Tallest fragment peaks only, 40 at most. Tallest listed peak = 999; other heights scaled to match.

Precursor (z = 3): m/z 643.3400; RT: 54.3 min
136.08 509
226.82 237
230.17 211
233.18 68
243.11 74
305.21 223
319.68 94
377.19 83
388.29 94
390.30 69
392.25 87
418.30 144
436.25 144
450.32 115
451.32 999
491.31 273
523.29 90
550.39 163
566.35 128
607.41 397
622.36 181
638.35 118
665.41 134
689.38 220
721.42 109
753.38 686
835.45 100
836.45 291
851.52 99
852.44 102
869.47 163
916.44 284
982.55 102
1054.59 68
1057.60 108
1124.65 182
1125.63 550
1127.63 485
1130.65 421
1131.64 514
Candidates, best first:
1) (tmtpro)-SVM(ox)DYYNQGVK(tmtpro) (0.99)
Modifications: a TMTpro tag on the N-terminus, oxidation on M3 and a TMTpro tag on K11 | Theoretical neutral mass: 1927.0006 Da | Backbone bonds with an ion: 8 of 10 | Neutral mass: 1926.998 Da
Fragment matches:
y1	451.32
b4	753.38
imm(Y)	136.08
y3	607.41
b5	916.44
b2	491.31
whole tag	305.21
b4-CH4SO	689.38
y2	550.39
b3	638.35
b5-CH4SO	852.44
b1	392.25

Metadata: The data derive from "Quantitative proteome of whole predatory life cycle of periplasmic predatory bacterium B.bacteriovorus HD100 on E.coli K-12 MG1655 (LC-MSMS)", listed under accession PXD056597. Sample origin: Bdellovibrio bacteriovorus HD100. Protease used: trypsin. Tandem mass spectra were obtained on Orbitrap Fusion Lumos.